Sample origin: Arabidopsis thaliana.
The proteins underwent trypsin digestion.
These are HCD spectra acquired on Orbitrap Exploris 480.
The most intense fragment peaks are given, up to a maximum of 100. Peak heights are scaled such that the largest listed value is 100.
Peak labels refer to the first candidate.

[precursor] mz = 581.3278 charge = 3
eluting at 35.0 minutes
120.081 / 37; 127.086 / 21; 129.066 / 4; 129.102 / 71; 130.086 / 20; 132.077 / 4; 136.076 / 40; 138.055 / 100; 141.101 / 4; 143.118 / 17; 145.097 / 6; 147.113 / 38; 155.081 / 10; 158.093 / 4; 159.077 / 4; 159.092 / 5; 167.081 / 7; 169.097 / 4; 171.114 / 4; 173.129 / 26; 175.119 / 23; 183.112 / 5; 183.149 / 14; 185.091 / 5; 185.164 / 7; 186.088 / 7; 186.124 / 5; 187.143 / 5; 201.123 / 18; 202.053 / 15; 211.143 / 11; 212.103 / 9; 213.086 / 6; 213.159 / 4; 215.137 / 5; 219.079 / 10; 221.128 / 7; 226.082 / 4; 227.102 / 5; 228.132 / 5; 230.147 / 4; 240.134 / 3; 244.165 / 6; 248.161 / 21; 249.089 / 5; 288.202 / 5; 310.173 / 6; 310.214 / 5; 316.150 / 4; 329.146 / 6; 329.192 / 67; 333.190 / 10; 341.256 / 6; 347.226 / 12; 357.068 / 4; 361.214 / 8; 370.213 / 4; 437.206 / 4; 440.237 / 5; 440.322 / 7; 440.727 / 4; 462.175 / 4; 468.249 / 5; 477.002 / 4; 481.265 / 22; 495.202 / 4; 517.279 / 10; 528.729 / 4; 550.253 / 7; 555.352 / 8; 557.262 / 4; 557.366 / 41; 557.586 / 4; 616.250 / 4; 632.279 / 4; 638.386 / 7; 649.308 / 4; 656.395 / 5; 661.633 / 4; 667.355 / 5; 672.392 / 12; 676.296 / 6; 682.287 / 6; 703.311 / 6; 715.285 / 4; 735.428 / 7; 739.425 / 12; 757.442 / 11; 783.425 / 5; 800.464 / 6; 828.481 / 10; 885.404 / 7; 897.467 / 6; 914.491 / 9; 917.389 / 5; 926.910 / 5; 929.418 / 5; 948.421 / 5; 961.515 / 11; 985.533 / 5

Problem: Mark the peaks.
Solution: y1-H2O = 129.102; y1-NH3 = 130.086; y1 = 147.113; y2-H2O = 230.147; y2 = 248.161; int(PLV) = 310.214; int(VDT) = 316.150; b3 = 341.256; y3 = 347.226; b4 = 440.322; b5 = 555.352; y5 = 557.366; b6-H2O = 638.386; b6 = 656.395; y6 = 672.392; b7-H2O = 739.425; b7 = 757.442; y7-NH3 = 783.425; b8 = 828.481; y8-NH3 = 897.467; y8 = 914.491; y9 = 985.533

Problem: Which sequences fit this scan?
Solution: KLVVDTTANQDPLVTK (99%)

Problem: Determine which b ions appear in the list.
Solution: b3, b4, b5, b6, b7 and b8.

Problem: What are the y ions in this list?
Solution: y1, y2, y3, y5, y6, y8 and y9.